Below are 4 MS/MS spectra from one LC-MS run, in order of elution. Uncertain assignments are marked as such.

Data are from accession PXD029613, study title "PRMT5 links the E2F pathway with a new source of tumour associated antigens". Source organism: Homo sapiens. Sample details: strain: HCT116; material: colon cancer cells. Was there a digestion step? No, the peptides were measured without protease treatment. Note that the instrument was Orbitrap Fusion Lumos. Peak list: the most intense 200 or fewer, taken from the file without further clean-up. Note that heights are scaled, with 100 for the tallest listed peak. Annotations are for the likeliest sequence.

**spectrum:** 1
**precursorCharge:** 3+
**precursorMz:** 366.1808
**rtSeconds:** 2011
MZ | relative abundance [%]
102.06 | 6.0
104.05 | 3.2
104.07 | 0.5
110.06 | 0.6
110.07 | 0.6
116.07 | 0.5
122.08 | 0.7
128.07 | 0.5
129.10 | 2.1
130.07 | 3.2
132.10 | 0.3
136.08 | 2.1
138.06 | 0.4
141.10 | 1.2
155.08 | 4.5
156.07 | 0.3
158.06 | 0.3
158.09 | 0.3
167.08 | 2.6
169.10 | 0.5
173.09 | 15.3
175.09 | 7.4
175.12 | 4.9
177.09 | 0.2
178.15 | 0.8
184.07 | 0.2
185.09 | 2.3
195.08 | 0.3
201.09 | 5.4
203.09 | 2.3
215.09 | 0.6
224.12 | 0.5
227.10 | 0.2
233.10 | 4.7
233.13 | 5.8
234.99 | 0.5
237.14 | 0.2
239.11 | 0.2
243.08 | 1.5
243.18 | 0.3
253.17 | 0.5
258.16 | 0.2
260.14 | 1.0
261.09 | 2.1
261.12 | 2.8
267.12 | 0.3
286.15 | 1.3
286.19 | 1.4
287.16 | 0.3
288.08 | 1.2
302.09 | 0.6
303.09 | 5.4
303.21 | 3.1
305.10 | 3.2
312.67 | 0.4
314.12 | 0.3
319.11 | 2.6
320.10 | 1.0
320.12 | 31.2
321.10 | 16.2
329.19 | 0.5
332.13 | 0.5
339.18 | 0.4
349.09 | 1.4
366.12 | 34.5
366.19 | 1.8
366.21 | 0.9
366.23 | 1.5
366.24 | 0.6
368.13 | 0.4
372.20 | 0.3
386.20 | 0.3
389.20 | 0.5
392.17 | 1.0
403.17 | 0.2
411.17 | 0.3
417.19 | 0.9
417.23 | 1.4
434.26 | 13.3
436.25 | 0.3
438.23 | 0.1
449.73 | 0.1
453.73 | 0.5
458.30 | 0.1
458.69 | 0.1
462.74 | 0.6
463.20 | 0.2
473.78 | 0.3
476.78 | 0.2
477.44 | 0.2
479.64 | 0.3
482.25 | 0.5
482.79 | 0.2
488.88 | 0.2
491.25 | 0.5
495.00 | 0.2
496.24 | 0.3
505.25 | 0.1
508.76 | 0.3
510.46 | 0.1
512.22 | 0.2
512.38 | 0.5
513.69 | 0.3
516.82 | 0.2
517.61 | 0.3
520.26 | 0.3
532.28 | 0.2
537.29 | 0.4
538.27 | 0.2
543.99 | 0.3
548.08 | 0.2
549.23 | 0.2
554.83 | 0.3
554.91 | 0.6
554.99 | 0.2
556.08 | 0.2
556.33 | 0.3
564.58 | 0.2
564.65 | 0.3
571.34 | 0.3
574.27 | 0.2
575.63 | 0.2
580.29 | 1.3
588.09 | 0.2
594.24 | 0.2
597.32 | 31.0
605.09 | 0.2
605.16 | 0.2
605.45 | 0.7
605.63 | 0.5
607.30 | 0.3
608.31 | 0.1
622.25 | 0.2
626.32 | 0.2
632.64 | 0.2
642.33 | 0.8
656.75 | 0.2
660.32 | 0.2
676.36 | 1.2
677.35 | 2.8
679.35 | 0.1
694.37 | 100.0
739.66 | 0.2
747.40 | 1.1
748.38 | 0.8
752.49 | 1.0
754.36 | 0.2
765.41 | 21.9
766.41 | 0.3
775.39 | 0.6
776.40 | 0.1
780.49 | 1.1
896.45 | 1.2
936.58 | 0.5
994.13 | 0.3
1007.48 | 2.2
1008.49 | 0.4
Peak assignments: 102.06 E immonium; 104.05 M immonium; 136.08 Y immonium; 141.10 int AP-CO; 158.09 y(1)-NH3; 169.10 int AP; 173.09 a(2); 175.09 int MA-CO; 175.12 y(1); 201.09 b(2); 203.09 int MA; 233.10 int EM-CO; 233.13 int PY-CO; 243.08 int EM-H2O; 260.14 int MK; 261.09 int EM; 261.12 int PY; 286.19 y(2)-NH3; 303.21 y(2); 314.12 b(3)-H2O; 332.13 b(3); 339.18 y(5)-NH3 2+; 392.17 int PYM; 403.17 b(4); 417.23 y(3)-NH3; 434.26 y(3); 463.20 int MAPY; 520.26 int PYMK; 580.29 y(4)-NH3; 597.32 y(4); 677.35 y(5)-NH3; 694.37 y(5); 748.38 y(6)-NH3; 765.41 y(6); 766.41 y(6) 13C; 896.45 y(7); 1007.48 y(8)-H2O; 1008.49 y(8)-H2O 13C
Top hit: AEMAPYMKR
Certainty: almost certain, 99%
Formula: C47H77N13O13S2
Explained intensity: 62%
From protein: Integrator complex subunit 1 (INTS1, Q8N201)
Observed mass: 1095.521 Da

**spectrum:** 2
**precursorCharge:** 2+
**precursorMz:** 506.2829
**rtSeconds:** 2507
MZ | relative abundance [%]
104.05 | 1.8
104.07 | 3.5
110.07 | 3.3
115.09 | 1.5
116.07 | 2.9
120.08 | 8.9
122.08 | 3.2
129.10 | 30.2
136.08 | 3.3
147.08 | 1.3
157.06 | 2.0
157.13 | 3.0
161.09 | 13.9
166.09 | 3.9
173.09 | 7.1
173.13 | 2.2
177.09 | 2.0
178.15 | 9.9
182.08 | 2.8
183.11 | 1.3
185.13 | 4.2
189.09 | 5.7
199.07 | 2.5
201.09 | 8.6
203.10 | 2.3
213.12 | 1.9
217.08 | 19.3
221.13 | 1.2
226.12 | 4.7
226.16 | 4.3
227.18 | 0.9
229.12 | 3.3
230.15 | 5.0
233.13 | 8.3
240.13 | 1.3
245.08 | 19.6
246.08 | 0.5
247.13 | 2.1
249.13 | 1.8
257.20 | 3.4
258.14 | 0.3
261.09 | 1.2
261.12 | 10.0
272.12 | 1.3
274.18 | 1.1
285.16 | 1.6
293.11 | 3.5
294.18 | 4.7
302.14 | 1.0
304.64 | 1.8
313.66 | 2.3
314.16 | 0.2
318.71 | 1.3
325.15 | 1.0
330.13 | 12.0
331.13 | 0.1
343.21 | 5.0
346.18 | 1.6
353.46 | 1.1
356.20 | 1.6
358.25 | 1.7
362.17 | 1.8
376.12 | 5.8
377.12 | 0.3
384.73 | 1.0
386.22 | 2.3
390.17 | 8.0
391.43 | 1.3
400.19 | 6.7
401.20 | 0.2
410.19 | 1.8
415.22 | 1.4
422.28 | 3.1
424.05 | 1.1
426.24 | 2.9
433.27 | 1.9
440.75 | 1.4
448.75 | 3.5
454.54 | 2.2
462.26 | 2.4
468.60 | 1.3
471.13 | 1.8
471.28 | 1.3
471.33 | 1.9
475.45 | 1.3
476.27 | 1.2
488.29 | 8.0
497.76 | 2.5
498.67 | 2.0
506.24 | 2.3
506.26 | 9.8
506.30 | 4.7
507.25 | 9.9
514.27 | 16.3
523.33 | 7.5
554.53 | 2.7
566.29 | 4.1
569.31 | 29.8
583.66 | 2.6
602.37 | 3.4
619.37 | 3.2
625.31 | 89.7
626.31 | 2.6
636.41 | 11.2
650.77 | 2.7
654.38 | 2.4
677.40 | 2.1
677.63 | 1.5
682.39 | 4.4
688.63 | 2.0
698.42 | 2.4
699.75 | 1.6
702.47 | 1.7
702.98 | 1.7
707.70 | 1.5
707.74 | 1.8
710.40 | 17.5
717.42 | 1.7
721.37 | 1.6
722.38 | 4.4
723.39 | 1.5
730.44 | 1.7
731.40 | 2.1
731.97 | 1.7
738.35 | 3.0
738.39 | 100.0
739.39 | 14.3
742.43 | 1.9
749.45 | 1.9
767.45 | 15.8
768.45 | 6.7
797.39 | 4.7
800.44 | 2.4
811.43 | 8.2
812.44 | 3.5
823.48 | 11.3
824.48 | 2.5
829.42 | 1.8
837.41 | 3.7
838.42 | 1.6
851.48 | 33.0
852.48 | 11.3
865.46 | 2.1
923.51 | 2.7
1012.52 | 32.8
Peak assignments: nothing assigned
Top hit: no reliable match
Observed mass: 1010.551 Da

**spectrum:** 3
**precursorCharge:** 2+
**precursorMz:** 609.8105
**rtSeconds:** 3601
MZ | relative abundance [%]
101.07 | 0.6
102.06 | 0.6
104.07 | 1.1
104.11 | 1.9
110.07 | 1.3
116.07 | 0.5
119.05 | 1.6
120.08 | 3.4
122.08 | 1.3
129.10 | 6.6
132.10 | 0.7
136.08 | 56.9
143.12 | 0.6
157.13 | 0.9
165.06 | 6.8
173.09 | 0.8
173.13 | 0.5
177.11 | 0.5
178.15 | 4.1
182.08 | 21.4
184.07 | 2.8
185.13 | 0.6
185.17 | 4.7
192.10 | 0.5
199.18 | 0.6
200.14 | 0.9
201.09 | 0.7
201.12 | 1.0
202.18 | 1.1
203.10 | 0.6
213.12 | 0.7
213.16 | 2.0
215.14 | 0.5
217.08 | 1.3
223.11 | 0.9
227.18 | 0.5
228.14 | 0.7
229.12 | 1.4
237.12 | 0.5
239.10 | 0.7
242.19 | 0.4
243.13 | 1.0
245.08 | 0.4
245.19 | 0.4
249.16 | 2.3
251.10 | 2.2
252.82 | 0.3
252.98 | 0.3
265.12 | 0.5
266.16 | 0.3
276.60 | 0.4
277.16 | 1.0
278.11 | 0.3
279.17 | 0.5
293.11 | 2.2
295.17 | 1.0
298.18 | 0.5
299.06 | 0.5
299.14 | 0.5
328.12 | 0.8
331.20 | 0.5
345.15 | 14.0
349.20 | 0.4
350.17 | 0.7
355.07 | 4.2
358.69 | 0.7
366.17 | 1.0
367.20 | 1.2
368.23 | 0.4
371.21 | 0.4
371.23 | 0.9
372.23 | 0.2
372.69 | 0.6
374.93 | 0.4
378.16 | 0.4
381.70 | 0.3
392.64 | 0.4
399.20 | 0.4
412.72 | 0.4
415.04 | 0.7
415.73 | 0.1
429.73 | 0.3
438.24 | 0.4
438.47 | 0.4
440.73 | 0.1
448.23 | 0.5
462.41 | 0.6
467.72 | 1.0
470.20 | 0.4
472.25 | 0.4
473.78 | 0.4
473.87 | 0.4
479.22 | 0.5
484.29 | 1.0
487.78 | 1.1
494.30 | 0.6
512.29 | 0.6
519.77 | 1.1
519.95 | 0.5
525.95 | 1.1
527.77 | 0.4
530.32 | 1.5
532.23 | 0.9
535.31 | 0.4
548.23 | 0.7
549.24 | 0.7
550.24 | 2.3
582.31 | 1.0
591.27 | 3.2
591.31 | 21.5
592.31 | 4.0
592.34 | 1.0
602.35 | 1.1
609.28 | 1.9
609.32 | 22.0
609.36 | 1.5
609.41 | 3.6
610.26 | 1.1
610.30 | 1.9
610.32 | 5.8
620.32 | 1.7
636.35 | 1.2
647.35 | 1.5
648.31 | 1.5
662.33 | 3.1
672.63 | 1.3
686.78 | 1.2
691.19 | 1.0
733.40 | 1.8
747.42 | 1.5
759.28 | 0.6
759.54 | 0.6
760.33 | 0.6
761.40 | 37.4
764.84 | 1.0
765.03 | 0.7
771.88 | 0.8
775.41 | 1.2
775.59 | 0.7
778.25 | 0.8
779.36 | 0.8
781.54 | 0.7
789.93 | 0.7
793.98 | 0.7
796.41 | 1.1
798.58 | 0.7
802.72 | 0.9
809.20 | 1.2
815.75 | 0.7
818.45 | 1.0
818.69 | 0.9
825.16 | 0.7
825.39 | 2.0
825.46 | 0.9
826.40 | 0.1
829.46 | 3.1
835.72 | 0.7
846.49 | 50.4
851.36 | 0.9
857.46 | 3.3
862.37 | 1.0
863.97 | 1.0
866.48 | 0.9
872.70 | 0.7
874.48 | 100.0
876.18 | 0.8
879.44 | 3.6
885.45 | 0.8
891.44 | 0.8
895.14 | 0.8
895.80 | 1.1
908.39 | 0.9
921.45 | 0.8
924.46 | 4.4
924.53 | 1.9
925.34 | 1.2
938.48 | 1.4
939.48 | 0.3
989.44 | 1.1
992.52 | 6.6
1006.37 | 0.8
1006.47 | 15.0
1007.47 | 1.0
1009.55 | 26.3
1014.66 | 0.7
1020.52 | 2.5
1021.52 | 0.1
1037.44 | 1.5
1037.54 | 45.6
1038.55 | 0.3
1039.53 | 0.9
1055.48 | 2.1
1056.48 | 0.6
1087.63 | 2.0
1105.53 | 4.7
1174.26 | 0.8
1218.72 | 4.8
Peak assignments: 136.08 Y immonium; 182.08 y(1); 185.17 a(2); 200.14 int NL-CO; 213.16 b(2); 228.14 int NL; 249.16 int LY-CO; 277.16 int LY; 278.11 int YN; 345.15 y(2); 371.21 int VDR; 372.69 b(6)-NH3 2+; 484.29 b(4); 549.24 int DRYN; 647.35 b(5); 733.40 a(6); 761.40 b(6); 846.49 a(7); 857.46 b(7)-NH3; 874.48 b(7); 891.44 y(6); 989.44 y(7)-NH3; 1006.47 y(7); 1007.47 y(7) 13C; 1009.55 a(8); 1020.52 b(8)-NH3; 1021.52 b(8)-NH3 13C; 1037.54 b(8); 1038.55 b(8) 13C; 1105.53 y(8)
Top hit: LVDRYNLYY
Certainty: almost certain, 99%
Formula: C58H83N13O16
Explained intensity: 62%
From protein: Mechanosensitive cation channel TMEM63B (TMEM63B, Q5T3F8)
Observed mass: 1217.606 Da

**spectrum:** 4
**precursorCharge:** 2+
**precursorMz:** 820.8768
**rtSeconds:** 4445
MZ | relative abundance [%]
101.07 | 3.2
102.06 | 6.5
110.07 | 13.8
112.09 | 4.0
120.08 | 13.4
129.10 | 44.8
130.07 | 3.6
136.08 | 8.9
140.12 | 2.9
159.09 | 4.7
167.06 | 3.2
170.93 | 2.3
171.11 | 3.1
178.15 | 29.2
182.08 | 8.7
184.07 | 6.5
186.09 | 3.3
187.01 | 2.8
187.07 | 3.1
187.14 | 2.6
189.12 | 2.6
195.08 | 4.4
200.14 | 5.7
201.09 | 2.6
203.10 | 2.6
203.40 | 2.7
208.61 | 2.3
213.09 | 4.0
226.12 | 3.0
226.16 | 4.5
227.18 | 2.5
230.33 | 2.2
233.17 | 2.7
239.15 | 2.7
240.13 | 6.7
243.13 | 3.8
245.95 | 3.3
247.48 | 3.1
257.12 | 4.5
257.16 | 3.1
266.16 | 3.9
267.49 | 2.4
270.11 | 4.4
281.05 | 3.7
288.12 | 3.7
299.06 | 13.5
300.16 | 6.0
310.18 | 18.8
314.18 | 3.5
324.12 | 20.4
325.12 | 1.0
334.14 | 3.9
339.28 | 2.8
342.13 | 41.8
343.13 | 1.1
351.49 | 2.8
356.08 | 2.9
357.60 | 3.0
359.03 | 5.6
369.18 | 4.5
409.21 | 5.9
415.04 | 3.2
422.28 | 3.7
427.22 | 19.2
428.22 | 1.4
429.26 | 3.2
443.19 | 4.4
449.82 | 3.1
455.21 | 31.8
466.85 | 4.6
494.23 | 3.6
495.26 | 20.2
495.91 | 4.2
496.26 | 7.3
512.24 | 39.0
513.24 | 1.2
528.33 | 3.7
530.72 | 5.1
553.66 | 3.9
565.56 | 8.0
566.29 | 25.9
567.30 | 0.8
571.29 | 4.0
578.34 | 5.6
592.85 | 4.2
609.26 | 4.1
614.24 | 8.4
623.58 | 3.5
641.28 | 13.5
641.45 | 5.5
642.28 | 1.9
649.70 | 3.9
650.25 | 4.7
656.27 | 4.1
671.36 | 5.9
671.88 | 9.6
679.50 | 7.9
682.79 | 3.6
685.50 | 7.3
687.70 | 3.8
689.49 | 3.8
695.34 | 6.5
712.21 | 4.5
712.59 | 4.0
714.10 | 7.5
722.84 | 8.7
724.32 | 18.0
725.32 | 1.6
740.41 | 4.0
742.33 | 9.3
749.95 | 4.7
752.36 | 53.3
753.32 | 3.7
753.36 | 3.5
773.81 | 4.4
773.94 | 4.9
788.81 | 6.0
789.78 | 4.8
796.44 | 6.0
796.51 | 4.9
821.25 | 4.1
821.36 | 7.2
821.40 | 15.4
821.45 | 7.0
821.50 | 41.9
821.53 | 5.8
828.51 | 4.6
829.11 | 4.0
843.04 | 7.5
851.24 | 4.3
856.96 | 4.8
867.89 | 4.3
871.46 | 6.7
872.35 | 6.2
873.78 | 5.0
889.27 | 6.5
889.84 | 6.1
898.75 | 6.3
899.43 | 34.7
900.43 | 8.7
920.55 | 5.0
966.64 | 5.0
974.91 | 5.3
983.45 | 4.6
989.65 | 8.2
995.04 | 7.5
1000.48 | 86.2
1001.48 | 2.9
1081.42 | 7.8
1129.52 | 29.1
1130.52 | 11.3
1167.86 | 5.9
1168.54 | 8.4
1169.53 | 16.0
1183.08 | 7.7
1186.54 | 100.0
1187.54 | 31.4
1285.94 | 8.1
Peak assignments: 101.07 Q immonium; 102.06 E immonium; 120.08 F immonium; 136.08 Y immonium; 171.11 int LG; 182.08 y(1); 186.09 int GQ; 187.07 int GE; 195.08 b(2)-H2O; 201.09 int EA; 213.09 b(2); 243.13 int EL; 257.12 int AGQ; 257.16 int QK; 270.11 int GET-H2O; 288.12 int GET; 300.16 int ELG; 310.18 y(2); 314.18 int GQK; 324.12 b(3)-H2O; 325.12 b(3)-H2O 13C; 334.14 int FGE; 342.13 b(3); 343.13 b(3) 13C; 427.22 a(4); 428.22 a(4) 13C; 455.21 b(4); 494.23 b(5)-H2O; 495.26 y(4); 496.26 y(4) 13C; 512.24 b(5); 513.24 b(5) 13C; 566.29 y(5); 567.30 y(5) 13C; 641.28 b(6); 642.28 b(6) 13C; 695.34 y(6); 724.32 b(7)-H2O; 725.32 b(7)-H2O 13C; 742.33 b(7); 752.36 y(7); 753.36 y(7) 13C; 899.43 y(8); 900.43 y(8) 13C; 983.45 y(9)-NH3; 1000.48 y(9); 1001.48 y(9) 13C; 1129.52 y(10); 1130.52 y(10) 13C; 1168.54 y(11)-H2O; 1186.54 y(11); 1187.54 y(11) 13C
Top hit: [Gln->pyro-Glu]-QTELGETFGEAGQKY
Certainty: almost certain, 99%
Formula: C72H105N17O27
Explained intensity: 54%
From protein: Mediator of RNA polymerase II transcription subunit 13 (MED13, Q9UHV7)
Observed mass: 1639.739 Da